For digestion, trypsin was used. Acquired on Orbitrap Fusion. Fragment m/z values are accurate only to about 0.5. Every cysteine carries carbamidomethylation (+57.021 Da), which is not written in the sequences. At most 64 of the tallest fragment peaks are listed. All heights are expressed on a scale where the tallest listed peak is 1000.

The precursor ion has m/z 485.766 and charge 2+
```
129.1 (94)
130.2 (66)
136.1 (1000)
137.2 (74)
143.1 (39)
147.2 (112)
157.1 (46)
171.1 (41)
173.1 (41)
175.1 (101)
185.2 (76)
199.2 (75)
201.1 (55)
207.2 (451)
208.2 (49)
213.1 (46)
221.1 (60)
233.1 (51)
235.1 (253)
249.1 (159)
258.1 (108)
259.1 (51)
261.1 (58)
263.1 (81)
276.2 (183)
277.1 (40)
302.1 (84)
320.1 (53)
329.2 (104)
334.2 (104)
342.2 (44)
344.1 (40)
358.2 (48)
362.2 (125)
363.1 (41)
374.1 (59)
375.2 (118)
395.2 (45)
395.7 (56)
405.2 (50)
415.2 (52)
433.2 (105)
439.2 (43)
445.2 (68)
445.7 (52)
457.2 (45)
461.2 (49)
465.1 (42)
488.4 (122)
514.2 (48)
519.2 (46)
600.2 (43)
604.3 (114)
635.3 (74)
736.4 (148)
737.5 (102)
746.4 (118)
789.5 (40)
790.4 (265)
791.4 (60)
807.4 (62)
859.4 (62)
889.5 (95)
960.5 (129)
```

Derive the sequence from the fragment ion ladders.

Precursor (2+) at m/z 485.766: neutral mass 969.517 Da.

y series, read from the C-terminus, starting from water plus a proton (19.018):
y1 147.2: +128.2 = K/Q
y2 276.2: +129.0 = E
y3 375.2: +99.0 = V
y4 488.4: +113.2 = L/I
y5 635.3: +146.9 = F
y6 736.4: +101.1 = T
y7 807.4: +71.0 = A
Mass difference, last y ion to MH+: 163.1 = Y

The matching sequence is YATFLVEK, which has a calculated mass of 969.517 Da. Caveat: nothing in these steps tells L from I or K from Q.

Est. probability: 0.99
Identified fragments:
- y1-H2O, 129.1
- y1, 147.2
- a2, 207.2
- b2, 235.1
- y2-H2O, 258.1
- y2, 276.2
- y3-NH3, 358.2
- y3, 375.2
- y4, 488.4
- y5, 635.3
- y6, 736.4
- y7-H2O, 789.5
- y7-NH3, 790.4
- y7-NH3 M+1, 791.4
- y7, 807.4